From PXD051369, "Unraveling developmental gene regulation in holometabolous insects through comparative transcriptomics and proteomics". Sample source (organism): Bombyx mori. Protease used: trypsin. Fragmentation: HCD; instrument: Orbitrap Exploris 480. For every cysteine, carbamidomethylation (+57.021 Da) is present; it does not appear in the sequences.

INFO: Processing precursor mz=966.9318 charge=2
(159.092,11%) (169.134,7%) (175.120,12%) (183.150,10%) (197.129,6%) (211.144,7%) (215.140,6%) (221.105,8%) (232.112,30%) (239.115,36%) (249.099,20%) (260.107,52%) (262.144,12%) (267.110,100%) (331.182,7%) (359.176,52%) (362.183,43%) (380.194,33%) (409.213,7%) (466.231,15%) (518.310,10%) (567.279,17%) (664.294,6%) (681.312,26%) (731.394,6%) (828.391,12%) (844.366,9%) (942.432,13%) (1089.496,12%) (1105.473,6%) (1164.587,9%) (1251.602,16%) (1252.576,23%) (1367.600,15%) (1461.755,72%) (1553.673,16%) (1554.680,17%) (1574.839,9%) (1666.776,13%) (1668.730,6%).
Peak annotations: imm. W (159.092) | a2 (239.115) | b2-18 (249.099) | y2 (262.144) | b2 (267.110) | b3-18 (362.183) | b3 (380.194) | y3 (409.213) | y4 (466.231) | y5 (567.279) | y6-17 (664.294) | b5 (681.312) | y7 (828.391) | b6 (844.366) | y8 (942.432) | y9 (1089.496) | b8 (1105.473) | y10 (1252.576) | y11 (1367.600) | y12 (1553.673) | y12 isotope (1554.680) | y13 (1666.776)
Best candidate: HEIWDYFNFNTGFDK
Estimated confidence: 99%
Modifications: none
Calculated monoisotopic mass: 1931.8479 Da
Precursor mass error: +0.6 ppm
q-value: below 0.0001
Protein: Cathepsin L like protein (catL-like, B5BSX3)